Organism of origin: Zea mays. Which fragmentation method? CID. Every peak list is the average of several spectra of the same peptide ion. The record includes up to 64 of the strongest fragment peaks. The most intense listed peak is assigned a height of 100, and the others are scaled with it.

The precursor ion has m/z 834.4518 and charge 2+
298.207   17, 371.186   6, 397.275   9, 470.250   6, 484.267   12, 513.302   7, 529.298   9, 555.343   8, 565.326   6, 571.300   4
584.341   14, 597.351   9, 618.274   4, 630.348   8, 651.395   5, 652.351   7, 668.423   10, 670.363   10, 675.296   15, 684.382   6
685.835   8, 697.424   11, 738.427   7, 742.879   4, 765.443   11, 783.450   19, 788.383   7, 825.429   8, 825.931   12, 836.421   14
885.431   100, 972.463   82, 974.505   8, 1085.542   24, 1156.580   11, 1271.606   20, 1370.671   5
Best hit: ALLVDALSPLGDDNVR
Posterior probability: 99%
Could also be: -
Molecular formula: C72H122N20O25 | Intensity explained: 68% | Order not shown by the fragments: A1-L3, D12-R16
Marked peaks: y5 (618.274), y6 (675.296), y7 (788.383), y8 (885.431), y9 (972.463), y10 (1085.542), y11 (1156.580), y12 (1271.606), y13 (1370.671), y13++ (685.835), b3 (298.207), b4 (397.275), b8 (783.450), b6-H2O (565.326), b8-H2O (765.443), parent-H2O++ (825.429), parent-NH3++ (825.931)